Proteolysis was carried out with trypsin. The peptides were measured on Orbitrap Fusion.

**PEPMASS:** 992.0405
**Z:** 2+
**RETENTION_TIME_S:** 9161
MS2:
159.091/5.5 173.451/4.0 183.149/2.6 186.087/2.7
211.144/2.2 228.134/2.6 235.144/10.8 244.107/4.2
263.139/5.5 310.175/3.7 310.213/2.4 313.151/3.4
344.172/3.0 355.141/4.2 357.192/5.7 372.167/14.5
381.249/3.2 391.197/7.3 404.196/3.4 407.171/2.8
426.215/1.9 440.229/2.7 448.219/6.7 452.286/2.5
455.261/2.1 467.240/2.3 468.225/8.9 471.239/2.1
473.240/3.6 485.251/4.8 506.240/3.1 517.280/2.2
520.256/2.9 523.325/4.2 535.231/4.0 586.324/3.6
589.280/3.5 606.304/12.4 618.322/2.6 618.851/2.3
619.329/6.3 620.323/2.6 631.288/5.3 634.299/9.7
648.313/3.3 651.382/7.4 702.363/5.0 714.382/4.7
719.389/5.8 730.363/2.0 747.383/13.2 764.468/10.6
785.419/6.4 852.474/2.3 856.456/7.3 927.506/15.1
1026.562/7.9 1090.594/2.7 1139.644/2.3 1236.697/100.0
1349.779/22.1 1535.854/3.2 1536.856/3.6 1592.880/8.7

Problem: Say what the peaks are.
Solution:
- 159.091: immonium W
- 183.149: int LP-CO
- 186.087: int QG
- 211.144: int LP
- 228.134: int VQ
- 235.144: a2
- 244.107: int GW
- 263.139: b2
- 310.175: y2
- 310.213: int PIV
- 357.192: int GWL
- 372.167: int QGW
- 381.249: int PIVA
- 391.197: b3
- 448.219: b4
- 452.286: int PIVAA
- 471.239: int VQGW
- 473.240: y3
- 485.251: int QGWL
- 523.325: int PIVAAA
- 586.324: y4
- 606.304: a5
- 618.851: y11(2+)
- 634.299: b5
- 714.382: y5
- 719.389: a6
- 730.363: b6-NH3
- 747.383: b6
- 785.419: y6
- 856.456: y7
- 1026.562: y9
- 1139.644: y10
- 1236.697: y11
- 1349.779: y12
- 1535.854: y13
- 1536.856: y13 M+1
- 1592.880: y14

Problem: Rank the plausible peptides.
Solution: YVQGWLPIVAAAQLYYK
Confidence in the match: 99%

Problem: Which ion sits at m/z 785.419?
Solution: m/z 785.419 corresponds to y6, i.e. the last 6 residues (AQLYYK), charge 1+.

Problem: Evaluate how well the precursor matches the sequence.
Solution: From the calculated m/z, 992.0406, an error of -0.1 ppm follows.

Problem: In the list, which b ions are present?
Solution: b2, b3, b4, b5 and b6.